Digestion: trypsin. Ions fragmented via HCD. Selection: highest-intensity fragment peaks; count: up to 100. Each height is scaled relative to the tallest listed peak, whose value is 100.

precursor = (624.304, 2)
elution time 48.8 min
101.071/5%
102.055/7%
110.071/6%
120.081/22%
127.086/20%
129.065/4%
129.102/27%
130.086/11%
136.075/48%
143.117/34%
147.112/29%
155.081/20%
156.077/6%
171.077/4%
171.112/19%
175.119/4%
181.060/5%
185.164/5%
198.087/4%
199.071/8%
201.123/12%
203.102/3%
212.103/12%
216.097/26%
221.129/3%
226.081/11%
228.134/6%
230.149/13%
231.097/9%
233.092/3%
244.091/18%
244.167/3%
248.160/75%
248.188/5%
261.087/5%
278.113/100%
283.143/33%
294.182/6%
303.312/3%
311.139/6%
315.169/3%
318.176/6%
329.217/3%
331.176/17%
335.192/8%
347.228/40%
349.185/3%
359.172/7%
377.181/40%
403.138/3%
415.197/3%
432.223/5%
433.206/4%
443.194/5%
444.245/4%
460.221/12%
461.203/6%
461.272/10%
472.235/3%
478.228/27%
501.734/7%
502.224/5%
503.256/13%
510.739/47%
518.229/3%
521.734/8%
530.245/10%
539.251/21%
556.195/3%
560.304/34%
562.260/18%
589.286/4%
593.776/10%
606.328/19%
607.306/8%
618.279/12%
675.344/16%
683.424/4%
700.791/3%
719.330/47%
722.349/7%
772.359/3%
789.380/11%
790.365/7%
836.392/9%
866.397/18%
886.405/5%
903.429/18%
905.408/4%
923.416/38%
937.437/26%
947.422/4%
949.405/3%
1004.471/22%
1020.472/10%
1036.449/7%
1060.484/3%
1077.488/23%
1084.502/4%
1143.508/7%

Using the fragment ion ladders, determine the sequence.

Given a precursor m/z of 624.304 and a charge of 2+, the neutral mass equals 1246.593 Da.

The y ladder begins at 19.018 (water plus a proton) and is read from the C-terminus:
y1 147.112: +128.094 = K
y3 318.176: +171.064 = possibly G + N (order not shown)
y4 432.223: +114.047 = N
y5 503.256: +71.033 = A
y6 618.279: +115.023 = D
y7 719.330: +101.051 = T
y8 866.397: +147.067 = F
y9 923.416: +57.019 = G
y10 1020.472: +97.056 = P
y11 1077.488: +57.016 = G
Gap between the last y ion and the whole peptide (MH+): 170.11 = possibly A + V, or G + L/I (order not shown)

b series, read from the N-terminus, beginning at a proton (1.007):
b2 171.112: +170.105 = possibly A + V, or G + L/I (order not shown)
b3 228.134: +57.022 = G

What the steps support is {170.105}GPGFTDAN{171.064}K; they leave the rest open.

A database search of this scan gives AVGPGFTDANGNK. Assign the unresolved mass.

AV accounts for the 170.105 gap (calc. 170.106).
GN accounts for the 171.064 gap (calc. 171.064).
Its calculated mass is 1246.594 Da, and the precursor gives 1246.593.

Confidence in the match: very high, 99%
Interpreted peaks: 510.74 [y10++] | 719.33 [y7] | 923.42 [y9] | 143.12 [a2] | 147.11 [y1] | 129.10 [y1-H2O] | 1077.49 [y11] | 120.08 [Imm-F] | 539.25 [y11++] | 171.11 [b2] | 866.40 [y8] | 503.26 [y5] | 212.10 [int GPG] | 618.28 [y6] | 130.09 [y1-NH3] | 530.25 [y11-H2O++] | 1020.47 [y10] | 359.17 [int GPGF] | 501.73 [y10-H2O++] | 228.13 [b3] | 318.18 [y3] | 432.22 [y4] | 502.22 [y10-NH3++] | 905.41 [y9-H2O] | 415.20 [y4-NH3]